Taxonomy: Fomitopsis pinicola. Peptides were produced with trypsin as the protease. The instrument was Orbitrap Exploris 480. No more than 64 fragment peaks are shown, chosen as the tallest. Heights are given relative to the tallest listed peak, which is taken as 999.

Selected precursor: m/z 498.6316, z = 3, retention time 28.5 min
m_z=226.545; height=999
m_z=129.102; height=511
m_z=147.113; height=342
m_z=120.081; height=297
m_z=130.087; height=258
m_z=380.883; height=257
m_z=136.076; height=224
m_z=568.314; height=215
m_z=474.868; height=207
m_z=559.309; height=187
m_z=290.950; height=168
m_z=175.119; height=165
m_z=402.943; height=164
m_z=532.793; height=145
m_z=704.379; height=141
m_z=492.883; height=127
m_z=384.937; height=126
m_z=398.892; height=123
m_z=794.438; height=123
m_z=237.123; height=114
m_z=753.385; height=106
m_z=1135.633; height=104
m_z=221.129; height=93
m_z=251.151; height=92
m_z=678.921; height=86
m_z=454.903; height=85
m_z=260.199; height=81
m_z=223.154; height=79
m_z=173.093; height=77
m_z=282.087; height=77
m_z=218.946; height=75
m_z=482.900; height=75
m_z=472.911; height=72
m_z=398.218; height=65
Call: HLVIRGETASAVLK
Certainty: high
Backbone bonds with an ion: 6 of 13 | Neutral mass: 1492.873 Da
Fragment annotation:
m/z 129.102: y1-H2O
m/z 147.113: y1
m/z 130.087: y1-NH3
m/z 568.314: b11++
m/z 559.309: b11-H2O++
m/z 532.793: b10++
m/z 1135.633: b11
m/z 251.151: b2
m/z 678.921: y13++
m/z 260.199: y2
m/z 223.154: a2